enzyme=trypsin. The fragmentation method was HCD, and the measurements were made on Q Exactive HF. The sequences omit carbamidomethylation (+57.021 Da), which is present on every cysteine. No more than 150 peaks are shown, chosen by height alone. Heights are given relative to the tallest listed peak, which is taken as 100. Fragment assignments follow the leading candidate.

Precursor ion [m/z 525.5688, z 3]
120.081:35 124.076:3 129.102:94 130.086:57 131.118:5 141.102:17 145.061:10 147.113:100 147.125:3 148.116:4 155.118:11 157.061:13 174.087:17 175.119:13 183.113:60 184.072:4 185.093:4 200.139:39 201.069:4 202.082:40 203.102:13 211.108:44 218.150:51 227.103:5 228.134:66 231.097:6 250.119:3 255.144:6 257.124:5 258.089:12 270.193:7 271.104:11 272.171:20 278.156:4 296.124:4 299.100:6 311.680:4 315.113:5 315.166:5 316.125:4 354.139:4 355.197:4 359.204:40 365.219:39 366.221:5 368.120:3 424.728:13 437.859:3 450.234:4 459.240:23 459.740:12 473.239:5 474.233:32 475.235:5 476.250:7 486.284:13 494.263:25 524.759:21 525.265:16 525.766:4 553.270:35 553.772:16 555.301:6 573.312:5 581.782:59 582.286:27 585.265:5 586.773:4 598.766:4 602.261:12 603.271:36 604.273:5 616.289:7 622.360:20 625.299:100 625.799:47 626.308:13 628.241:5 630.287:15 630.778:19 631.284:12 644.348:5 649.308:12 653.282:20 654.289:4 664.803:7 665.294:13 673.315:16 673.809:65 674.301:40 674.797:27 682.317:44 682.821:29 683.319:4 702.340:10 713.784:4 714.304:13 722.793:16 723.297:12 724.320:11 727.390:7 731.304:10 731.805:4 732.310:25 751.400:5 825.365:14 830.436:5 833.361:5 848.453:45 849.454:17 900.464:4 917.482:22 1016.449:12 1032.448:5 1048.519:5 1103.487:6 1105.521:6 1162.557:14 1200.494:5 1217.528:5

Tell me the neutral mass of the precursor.
It is 1573.685 Da, since (m/z − 1.00728) × 3 gives that value.

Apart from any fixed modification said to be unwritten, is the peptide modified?
Reportable modification: yes; phosphorylation on S7.

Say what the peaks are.
ion	m/z
imm F	120.081
y1-H2O	129.102
y1-NH3	130.086
int(SG)	145.061
y1	147.113
y1 isotope	148.116
int(NS-CO)	174.087
y3 2+	183.113
int(NS-H2O)	184.072
a2	200.139
int(NS)	202.082
b2-NH3	211.108
y2	218.150
int(PE)	227.103
b2	228.134
y5 2+	311.680
b3	315.166
int(NSGG)	316.125
int(PEK)	355.197
y3	365.219
y3 isotope	366.221
y7 2+	424.728
y8-H3PO4 2+	459.240
y8-H3PO4 2+ isotope	459.740
y4-H2O	476.250
y4	494.263
y10-H3PO4 2+	553.270
y10-H3PO4 2+ isotope	553.772
y11-H3PO4 2+	581.782
y11-H3PO4 2+ isotope	582.286
y10 2+	602.261
y5	622.360
y12-H3PO4 2+	625.299
y12-H3PO4 2+ isotope	625.799
b12-H3PO4 2+	630.287
y11 2+	630.778
y11 2+ isotope	631.284
y13-H3PO4 2+	682.317
y13-H3PO4 2+ isotope	682.821
y13-H3PO4 2+ 2nd isotope	683.319
y13-NH3 2+	722.793
y13-NH3 2+ isotope	723.297
y13 2+	731.304
y13 2+ isotope	731.805
y6	751.400
y7-H2O	830.436
y7	848.453
y7 isotope	849.454
y8-H3PO4	917.482
y9-H3PO4	1048.519
y10-H3PO4	1105.521
y11-H3PO4	1162.557

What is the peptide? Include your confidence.
INSGGMS[+79.9663]PEKEFAK (confidence 99%)

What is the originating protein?
AO13 ankyrin (unc-44, Q17343), residues 900 to 913.

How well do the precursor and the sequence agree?
Taking 525.5689 as the calculated m/z, the error equals -0.1 ppm.